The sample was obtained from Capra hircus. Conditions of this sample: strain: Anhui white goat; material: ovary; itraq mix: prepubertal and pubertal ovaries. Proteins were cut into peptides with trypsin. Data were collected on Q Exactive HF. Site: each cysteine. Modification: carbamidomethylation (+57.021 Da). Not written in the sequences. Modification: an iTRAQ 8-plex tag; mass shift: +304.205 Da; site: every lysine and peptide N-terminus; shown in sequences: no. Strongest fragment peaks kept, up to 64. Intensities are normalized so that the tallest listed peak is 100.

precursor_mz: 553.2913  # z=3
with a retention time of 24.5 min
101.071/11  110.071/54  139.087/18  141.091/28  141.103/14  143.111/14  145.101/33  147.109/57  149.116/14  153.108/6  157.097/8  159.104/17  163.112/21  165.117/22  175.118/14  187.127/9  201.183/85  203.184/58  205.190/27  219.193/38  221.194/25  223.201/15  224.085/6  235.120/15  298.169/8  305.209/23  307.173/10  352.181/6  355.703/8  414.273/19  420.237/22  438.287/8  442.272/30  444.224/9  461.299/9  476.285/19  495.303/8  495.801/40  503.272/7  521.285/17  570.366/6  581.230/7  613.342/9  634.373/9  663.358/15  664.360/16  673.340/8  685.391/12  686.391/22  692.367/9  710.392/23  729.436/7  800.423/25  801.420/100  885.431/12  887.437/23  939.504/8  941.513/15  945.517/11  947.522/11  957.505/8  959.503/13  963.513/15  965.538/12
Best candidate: DTIQADPHTVTR
Reliability: 90%
PTMs: only the fixed ones
Elemental formula: C63[13C]7H116N21[15N]O24
Error: -13.1 ppm
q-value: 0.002
Observed mass: 1656.852 Da
Ion assignments:
175.118	y(1)
476.285	y(4)
613.342	y(5)
307.173	y(5)^2+
710.392	y(6)
355.703	y(6)^2+
420.237	b(1)
521.285	b(2)
634.373	b(3)
298.169	y(5)-H2O^2+
503.272	b(2)-H2O
101.071	Q immonium
110.071	H immonium